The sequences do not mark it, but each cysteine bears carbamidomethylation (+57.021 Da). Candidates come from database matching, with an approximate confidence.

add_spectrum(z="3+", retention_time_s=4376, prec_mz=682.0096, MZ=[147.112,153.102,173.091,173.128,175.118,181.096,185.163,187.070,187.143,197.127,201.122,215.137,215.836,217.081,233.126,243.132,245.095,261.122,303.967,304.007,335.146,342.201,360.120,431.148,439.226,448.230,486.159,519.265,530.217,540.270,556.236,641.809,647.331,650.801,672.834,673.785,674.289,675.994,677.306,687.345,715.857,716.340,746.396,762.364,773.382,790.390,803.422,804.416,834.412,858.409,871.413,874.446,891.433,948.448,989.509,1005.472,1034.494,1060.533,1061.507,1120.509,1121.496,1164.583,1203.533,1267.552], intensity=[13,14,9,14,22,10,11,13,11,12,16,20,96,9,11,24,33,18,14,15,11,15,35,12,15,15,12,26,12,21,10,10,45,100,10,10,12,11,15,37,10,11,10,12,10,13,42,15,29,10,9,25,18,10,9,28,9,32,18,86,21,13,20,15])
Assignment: ELVVSNNDIGEAGVQALCR
Estimated confidence: 0.99
Chemical formula: C84H142N26O31S
Theoretical neutral mass: 2043.0055 Da
Error: +0.7 ppm
Matched intensity: 25%
Bond coverage: 12 of 18
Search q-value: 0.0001
Protein match: Ribonuclease inhibitor (RNH1, A0AAA9SSX1)
Position in protein: 243-261
Organism: Bos taurus
Measured neutral mass: 2043.007 Da
Residues whose order the peaks leave open: E1-L2, V4-D8, G10-E11
Ions assigned: y5 (647.331); y7 (803.422); y10 (1060.533); y4 (519.265); y8 (874.446); b2 (243.132); y1 (175.118); a2 (215.137); b3 (342.201); y3 (448.230); int(SNND) (431.148); parent-H2O^3 (675.994); y2 (335.146); y6 (746.396); b8 (871.413)

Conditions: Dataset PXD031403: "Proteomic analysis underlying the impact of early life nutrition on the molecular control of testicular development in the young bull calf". The sample comes from Bos taurus. Recorded for this sample: material: testes parenchyma. The protein sample was treated with trypsin for digestion. Fragmentation by HCD; spectra measured on Q Exactive.